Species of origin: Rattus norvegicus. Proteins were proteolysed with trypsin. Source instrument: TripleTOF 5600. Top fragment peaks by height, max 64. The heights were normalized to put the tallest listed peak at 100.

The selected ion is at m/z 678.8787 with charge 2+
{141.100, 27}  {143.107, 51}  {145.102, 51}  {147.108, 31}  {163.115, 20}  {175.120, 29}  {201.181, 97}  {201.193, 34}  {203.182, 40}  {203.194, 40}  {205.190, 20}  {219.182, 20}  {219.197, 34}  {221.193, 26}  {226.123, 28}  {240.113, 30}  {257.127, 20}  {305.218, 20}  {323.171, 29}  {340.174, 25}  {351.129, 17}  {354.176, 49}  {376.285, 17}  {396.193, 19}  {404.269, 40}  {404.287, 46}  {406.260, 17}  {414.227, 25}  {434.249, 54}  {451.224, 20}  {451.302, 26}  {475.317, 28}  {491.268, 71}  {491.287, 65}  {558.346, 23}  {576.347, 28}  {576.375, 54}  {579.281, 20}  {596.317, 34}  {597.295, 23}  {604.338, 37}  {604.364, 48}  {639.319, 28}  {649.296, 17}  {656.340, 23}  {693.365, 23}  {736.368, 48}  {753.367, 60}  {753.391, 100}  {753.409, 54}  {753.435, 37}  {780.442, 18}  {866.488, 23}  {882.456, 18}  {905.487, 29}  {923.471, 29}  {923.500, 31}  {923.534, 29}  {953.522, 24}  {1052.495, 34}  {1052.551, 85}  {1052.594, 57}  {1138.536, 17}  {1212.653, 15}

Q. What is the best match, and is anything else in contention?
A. (+304.21)-EGIPPQQQR
Posterior probability: 99%

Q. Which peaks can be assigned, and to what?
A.
- 753.391: y6
- 491.268: b2
- 434.249: b1
- 576.375: a3
- 354.176: internal PQQ
- 736.368: y6-17
- 604.364: b3
- 923.500: y8
- 323.171: internal PPQ
- 175.120: y1
- 639.319: y5-17
- 656.340: y5
- 866.488: y7
- 451.224: internal PPQQ
- 579.281: internal PPQQQ
- 780.442: b5-18
- 406.260: a1

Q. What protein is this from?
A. Ubiquitin-like protein NEDD8 (Nedd8, Q71UE8), residues 34 to 42.